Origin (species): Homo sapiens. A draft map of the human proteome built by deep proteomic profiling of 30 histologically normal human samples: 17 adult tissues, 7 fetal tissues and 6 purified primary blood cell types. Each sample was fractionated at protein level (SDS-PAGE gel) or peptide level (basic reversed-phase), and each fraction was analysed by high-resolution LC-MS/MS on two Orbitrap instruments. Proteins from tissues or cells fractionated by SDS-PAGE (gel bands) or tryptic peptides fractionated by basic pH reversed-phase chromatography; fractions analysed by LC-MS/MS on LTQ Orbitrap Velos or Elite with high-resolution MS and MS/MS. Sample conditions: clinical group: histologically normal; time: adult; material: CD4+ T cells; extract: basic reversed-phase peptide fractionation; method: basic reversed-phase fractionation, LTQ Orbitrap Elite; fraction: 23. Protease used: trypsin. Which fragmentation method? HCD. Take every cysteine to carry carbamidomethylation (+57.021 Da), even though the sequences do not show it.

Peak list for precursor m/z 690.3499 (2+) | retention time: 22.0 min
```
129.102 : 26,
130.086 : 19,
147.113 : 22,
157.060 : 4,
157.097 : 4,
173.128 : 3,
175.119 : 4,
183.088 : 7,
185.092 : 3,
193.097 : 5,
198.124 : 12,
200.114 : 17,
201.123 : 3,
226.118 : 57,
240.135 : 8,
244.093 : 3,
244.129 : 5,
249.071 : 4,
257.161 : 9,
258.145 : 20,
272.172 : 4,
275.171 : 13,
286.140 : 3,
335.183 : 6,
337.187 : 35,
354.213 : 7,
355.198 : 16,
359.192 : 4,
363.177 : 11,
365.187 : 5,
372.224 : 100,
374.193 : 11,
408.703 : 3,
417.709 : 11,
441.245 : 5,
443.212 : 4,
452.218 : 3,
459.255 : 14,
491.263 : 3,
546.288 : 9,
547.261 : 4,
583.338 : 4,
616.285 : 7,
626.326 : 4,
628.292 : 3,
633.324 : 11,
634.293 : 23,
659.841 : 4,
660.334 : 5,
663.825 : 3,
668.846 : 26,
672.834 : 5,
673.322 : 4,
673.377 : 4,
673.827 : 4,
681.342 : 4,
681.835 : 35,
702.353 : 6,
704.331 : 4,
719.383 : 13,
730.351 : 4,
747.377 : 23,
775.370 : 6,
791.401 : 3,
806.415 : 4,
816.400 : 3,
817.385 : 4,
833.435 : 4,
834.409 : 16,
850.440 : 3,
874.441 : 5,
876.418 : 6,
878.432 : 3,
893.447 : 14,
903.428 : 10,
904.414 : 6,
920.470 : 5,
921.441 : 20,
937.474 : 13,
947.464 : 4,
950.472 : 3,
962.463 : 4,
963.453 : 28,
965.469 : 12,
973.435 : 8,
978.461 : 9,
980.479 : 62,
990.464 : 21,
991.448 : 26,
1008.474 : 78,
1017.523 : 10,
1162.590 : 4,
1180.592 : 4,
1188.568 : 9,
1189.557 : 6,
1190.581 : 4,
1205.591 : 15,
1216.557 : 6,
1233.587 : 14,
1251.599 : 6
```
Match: [Carbamyl]-RYPSSISSSPQK
Confidence: 99%
Formula: C58H94N18O21
Calculated mass: 1378.6841 Da
Bonds covered: 11 of 11
Organism: Homo sapiens
Fragment assignments:
ion	m/z
y1-H2O+	129.102
y1-NH3+	130.086
y1+	147.113
internal-PS-CO	157.097
internal-SI-CO	173.128
internal-PS	185.092
internal-PQ-CO	198.124
b1+	200.114
internal-SI	201.123
internal-PQ	226.118
y2-H2O+	257.161
y2-NH3+	258.145
y2+	275.171
a2+	335.183
y3-H2O+	354.213
y3-NH3+	355.198
b2+	363.177
b6-H2O++	365.187
y3+	372.224
b6++	374.193
b7-H2O++	408.703
b7++	417.709
y4-H2O+	441.245
b8-H2O++	452.218
y4+	459.255
y5+	546.288
b4+	547.261
b5-H2O+	616.285
y6+	633.324
b5+	634.293
precursor-H2O++	681.342
precursor-NH3++	681.835
a6+	719.383
b6-NH3+	730.351
b6+	747.377
a7+	806.415
b7-H2O+	816.400
b7-NH3+	817.385
y8+	833.435
b7+	834.409
a8+	893.447
b8-H2O+	903.428
b8-NH3+	904.414
y9+	920.470
b8+	921.441
a9+	980.479
b9-H2O+	990.464
b9-NH3+	991.448
b9+	1008.474
y10+	1017.523
y11+	1180.592
a11+	1205.591
b11-NH3+	1216.557
b11+	1233.587